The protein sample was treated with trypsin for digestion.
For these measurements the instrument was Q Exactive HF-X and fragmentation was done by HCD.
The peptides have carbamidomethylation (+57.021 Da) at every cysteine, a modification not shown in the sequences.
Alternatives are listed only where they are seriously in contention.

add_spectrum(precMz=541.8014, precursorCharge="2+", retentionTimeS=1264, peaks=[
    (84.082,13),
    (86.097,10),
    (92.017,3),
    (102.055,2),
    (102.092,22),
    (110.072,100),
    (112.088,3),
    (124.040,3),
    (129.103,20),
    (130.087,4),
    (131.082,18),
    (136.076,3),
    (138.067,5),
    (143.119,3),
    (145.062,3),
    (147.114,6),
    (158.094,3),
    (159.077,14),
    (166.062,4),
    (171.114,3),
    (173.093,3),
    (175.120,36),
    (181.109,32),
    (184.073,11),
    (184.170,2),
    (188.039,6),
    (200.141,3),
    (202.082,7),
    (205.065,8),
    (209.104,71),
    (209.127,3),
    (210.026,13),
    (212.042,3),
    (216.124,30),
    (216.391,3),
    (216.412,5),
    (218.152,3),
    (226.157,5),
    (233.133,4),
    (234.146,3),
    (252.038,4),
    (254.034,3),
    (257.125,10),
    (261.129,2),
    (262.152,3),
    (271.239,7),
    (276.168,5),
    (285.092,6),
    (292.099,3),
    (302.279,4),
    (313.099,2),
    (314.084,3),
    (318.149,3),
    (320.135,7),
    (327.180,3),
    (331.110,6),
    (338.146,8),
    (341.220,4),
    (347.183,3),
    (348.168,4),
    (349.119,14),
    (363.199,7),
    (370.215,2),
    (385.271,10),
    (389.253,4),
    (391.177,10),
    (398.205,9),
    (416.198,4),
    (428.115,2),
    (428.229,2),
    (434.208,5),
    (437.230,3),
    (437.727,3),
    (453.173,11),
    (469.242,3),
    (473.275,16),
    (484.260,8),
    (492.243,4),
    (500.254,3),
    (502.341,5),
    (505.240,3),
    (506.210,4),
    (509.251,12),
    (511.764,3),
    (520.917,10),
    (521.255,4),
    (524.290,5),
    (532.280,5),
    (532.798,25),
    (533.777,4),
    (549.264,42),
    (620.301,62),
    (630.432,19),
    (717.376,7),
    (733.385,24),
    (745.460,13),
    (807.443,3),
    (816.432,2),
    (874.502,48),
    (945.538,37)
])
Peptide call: HAEDKILTR (75%)
Peak annotations: 84.082 Imm-K-NH3 | 86.097 Imm-L/I | 102.055 Imm-E | 110.072 Imm-H | 112.088 Imm-R-NH3 | 158.094 y1-NH3 | 175.120 y1 | 181.109 a2 | 209.104 b2 | 276.168 y2 | 320.135 b3-H2O | 338.146 b3 | 389.253 y3 | 453.173 b4 | 473.275 y8++ | 502.341 y4 | 532.798 prec-H2O++ | 630.432 y5 | 745.460 y6 | 807.443 b7 | 874.502 y7 | 945.538 y8
Another precursor seems to contribute: GSGM[Oxidation]IAGETSR, charge 2, m/z 541.25; its peaks: 145.062 b2 | 202.082 b3 | 262.152 y2 | 349.119 b4 | 363.199 y3 | 492.243 y4 | 549.264 y5 | 620.301 y6 | 733.385 y7